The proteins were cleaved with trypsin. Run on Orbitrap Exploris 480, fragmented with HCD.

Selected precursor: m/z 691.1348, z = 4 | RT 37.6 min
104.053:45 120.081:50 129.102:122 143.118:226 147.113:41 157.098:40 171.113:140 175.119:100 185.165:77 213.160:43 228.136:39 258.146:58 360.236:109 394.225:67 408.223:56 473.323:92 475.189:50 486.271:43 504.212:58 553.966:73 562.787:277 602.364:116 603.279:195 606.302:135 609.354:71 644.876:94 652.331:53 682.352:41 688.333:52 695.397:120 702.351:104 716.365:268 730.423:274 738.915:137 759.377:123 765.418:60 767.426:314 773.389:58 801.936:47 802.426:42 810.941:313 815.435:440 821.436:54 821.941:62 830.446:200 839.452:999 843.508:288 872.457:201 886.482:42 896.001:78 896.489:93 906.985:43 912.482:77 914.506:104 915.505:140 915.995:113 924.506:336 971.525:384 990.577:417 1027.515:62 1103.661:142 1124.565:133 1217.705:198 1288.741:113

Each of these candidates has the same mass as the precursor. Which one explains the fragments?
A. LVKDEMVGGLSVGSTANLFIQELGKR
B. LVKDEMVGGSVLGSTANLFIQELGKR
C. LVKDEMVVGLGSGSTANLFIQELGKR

Which one? C, LVKDEMVVGLGSGSTANLFIQELGKR. How many b and y ions match? 21 for A, 21 for B and 26 for C.

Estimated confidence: 99%
Peak assignments:
- 104.053: immonium M
- 120.081: immonium F
- 129.102: VG-CO internal
- 157.098: VG internal
- 175.119: y1
- 185.165: a2
- 213.160: b2
- 228.136: NL internal
- 360.236: y3
- 408.223: b7^2+
- 473.323: y4
- 475.189: DEMV internal
- 486.271: b9^2+
- 504.212: KDEM internal
- 602.364: y5
- 609.354: y10^2+
- 644.876: y11^2+
- 695.397: y12^2+
- 716.365: b6
- 730.423: y6
- 738.915: y13^2+
- 767.426: y14^2+
- 801.936: y15-H2O^2+
- 802.426: y15-NH3^2+
- 810.941: y15^2+
- 815.435: b7
- 830.446: y16-H2O^2+
- 839.452: y16^2+
- 843.508: y7
- 896.001: y17^2+
- 896.489: b8-H2O
- 914.506: b8
- 915.505: y18-H2O^2+
- 915.995: y18-NH3^2+
- 924.506: y18^2+
- 971.525: b9
- 990.577: y8
- 1103.661: y9
- 1217.705: y10
- 1288.741: y11
Likely interfering peptide: GLSPDFINDYLK [z=2] - y1 147.113, b2 171.113, b3 258.146, y5 652.331, y6 765.418, y7 912.482, y8 1027.515, y9 1124.565